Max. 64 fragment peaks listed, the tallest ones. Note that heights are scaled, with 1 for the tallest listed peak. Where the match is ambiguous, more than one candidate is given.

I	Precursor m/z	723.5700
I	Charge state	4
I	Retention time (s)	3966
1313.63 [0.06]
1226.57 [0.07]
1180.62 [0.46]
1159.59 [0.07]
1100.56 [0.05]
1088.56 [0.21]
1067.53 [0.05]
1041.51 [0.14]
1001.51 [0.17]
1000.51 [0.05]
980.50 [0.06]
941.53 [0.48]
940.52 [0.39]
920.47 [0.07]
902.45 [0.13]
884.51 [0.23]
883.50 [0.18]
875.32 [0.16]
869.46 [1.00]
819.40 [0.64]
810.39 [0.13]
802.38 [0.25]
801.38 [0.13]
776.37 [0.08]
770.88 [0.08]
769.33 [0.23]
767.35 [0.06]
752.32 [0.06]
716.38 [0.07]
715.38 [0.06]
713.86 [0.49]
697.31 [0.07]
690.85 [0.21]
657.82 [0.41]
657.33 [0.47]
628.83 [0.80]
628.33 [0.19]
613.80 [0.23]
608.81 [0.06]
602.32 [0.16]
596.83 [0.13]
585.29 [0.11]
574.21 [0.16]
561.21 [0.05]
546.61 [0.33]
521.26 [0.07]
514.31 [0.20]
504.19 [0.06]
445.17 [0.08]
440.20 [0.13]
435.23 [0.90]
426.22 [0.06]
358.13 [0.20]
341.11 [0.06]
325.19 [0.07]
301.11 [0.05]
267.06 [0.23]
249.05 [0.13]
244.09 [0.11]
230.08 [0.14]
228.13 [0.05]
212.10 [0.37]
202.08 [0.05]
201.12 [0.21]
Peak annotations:
514.31 → y4
715.38 → y6
869.46 → y8
435.23 → y8²⁺
1041.51 → y10
521.26 → y10²⁺
585.29 → y11²⁺
613.80 → y12²⁺
1313.63 → y13
713.86 → y14²⁺
770.88 → y15²⁺
819.40 → y16²⁺
546.61 → y16³⁺
230.08 → b2
358.13 → b3
574.21 → b5
875.32 → b7
810.39 → y16-H2O²⁺
341.11 → b3-NH3
202.08 → a2
201.12 → internal LS
212.10 → internal NP
228.13 → internal NL
244.09 → internal DQ
301.11 → internal QGD
325.19 → internal PNL
716.38 → y6 M+1
Potential peptides:
1) NDQDTWDYTNPNLSGQGDPGSNPNKR selected as M+1 | likely, 80%
2) NDQDTWDYTN(+0.98)PNLSGQGDPGSNPNKR | unlikely, 10%
The 1 Da shift has two readings: isotope or deamidation.
Protein match: Heterogeneous nuclear ribonucleoprotein L (HNRNPL, P14866)
Organism: Homo sapiens
Neutral mass: 2890.251 Da (M+1 peak)

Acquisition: Source species: Homo sapiens. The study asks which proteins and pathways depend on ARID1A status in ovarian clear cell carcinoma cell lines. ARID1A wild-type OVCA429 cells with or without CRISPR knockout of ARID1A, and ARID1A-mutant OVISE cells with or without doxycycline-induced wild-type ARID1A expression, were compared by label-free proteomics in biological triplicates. The sample: material: cultured cells; medium: RPMI 1640 with 10% fetal calf serum. Enzymatic digestion was performed using trypsin. Fragmentation: HCD.